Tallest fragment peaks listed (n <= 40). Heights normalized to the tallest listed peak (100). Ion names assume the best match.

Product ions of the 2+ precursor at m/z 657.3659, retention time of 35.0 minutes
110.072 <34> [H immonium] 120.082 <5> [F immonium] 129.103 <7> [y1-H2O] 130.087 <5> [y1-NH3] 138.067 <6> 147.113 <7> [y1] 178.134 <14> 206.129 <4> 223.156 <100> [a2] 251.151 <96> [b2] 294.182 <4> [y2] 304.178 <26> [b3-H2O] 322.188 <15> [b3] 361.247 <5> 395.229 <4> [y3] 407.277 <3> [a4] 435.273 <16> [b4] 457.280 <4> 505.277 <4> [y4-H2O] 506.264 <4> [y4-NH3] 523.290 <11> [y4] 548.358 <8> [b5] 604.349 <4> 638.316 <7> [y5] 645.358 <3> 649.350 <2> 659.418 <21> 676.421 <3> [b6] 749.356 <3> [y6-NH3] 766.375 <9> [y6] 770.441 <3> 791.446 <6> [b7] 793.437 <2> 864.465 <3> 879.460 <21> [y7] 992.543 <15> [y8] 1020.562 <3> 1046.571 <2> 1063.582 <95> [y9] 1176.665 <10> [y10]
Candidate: HIAIIQDQTFK [almost certain, 99%]
Mods: none
Calculated monoisotopic mass: 1312.7139 Da
Error: +2.5 ppm
Protein's organism: Homo sapiens
Neutral mass: 1312.717 Da

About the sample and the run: The sample comes from Homo sapiens. The peptide ions were fragmented by HCD.